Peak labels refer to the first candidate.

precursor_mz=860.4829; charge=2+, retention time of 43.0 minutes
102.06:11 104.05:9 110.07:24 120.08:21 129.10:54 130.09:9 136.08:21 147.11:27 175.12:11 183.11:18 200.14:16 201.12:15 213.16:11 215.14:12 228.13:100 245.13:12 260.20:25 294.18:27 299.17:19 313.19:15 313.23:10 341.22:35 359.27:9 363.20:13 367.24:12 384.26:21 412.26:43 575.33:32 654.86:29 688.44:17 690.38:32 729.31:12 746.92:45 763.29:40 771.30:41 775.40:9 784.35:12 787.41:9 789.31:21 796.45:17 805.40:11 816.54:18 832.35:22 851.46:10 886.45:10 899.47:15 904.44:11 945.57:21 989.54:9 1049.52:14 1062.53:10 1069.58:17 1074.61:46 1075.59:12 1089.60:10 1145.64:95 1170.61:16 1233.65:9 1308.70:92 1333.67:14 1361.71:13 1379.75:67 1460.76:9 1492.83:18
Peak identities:
y(1)+ +K 147.11
y(2)+ +L 260.20
y(3)+ +V 359.27
y(5)+ +SE 575.33
y(8)+ +EKI 945.57
y(9)+ +E 1074.61
y(11)+ +YA 1308.70
y(11)++ 654.86
y(12)+ +A 1379.75
y(12)++ 690.38
y(13)+ +L 1492.83
y(13)++ 746.92
y(14)++ +V 796.45
b(3)+ +GAV 228.13
b(4)+ +L 341.22
b(5)+ +A 412.26
b(8)+ +YAE 775.40
b(9)+ +E 904.44
b(13)+ 1361.71
b(14)+ +V 1460.76
y(1)-H2O+ 129.10
y(1)-NH3+ 130.09
a(3)+ 200.14
a(4)+ 313.23
a(5)+ 384.26
IS-H2O internal 183.11
IS internal 201.12
VL internal 213.16
imm. E 102.06
imm. Y 136.08
Peptide: GAVLAYAEEKISEVLK, 99%
Modifications: none
Formula: C78H130N18O25
Share of listed intensity explained: 58%
Cleavages seen: 11 of 15
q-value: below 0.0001
Taxon: Methanococcus maripaludis

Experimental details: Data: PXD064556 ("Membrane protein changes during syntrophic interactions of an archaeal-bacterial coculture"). The study covers Nitratidesulfovibrio vulgaris str. Hildenborough and Methanococcus maripaludis S2. The sample: treatment: monoculture; material: whole cells; medium: CCMA medium, anaerobic, 37 °C; time: stationary phase. Enzymatic digestion was performed using trypsin. For these measurements the instrument was Orbitrap Exploris 480 and fragmentation was done by HCD.